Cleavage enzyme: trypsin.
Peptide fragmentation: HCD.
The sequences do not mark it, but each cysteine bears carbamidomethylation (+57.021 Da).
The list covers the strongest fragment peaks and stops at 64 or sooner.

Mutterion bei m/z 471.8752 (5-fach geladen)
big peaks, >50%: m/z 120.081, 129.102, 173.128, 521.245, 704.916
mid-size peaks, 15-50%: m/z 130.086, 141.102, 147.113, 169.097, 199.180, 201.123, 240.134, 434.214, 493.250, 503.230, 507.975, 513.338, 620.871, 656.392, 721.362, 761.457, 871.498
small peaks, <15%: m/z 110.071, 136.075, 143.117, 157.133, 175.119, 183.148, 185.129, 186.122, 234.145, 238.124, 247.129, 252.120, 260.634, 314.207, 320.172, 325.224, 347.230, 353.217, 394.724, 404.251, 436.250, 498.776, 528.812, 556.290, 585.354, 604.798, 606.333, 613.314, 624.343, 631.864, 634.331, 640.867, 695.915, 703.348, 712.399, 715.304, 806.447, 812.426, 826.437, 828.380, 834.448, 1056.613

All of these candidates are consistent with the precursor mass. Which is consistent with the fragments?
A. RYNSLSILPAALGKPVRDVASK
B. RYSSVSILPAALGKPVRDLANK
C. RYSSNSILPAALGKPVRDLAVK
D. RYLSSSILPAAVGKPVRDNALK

Pick A, RYNSLSILPAALGKPVRDVASK.

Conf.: 0.99
Peak annotations: 129.102: y1-H2O; 130.086: y1-NH3; 136.075: imm. Y; 141.102: internal PA-CO; 147.113: y1; 157.133: internal AL-CO; 169.097: internal PA; 173.128: internal SL-CO; 185.129: internal AL; 186.122: internal GK; 201.123: internal SL; 234.145: y2; 240.134: internal PAA; 252.120: b4-H2O++; 314.207: internal LSI; 320.172: b2; 325.224: internal KPV; 353.217: internal LPAA; 404.251: y4; 434.214: b3; 436.250: y8++; 493.250: a4; 503.230: b4-H2O; 507.975: y15+++; 521.245: b4; 528.812: y10++; 585.354: y11++; 606.333: a5; 620.871: y12++; 634.331: b5; 656.392: y13++; 695.915: y14-H2O++; 703.348: b6-H2O; 704.916: y14++; 721.362: b6; 761.457: y15++; 806.447: a7; 834.448: b7; 871.498: y8; 1056.613: y10